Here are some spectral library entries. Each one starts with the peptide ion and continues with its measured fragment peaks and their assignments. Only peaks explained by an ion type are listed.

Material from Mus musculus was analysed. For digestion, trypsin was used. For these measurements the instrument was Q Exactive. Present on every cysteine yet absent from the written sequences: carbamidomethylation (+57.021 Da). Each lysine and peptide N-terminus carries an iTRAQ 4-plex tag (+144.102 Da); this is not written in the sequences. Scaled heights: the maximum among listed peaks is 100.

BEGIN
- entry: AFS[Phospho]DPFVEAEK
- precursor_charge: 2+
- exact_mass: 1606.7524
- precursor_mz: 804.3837
102.0552  6 immonium E
120.0810  22 immonium F
145.1089  36 cleaved tag
188.1505  27 a1
216.1455  35 b1
217.1336  3 internal PF-CO
229.1183  5 internal VE
245.1287  15 internal PF
291.2145  58 y1
335.2184  3 a2
344.1968  6 internal PFV
363.2156  8 b2
402.2463  12 y2-H2O
420.2572  27 y2
432.2361  23 b3-H3PO4
473.2403  5 internal PFVE
491.2945  35 y3
544.2790  3 internal PFVEA
547.2635  100 b4-H3PO4
602.3262  10 y4-H2O
620.3370  25 y4
673.3188  2 internal PFVEAE
719.4045  12 y5
755.3896  3 precursor-H3PO4++
791.3851  2 b6-H3PO4
866.4728  6 y6
963.5265  55 y7
1090.5375  2 b9-H3PO4
END
How sure: 99%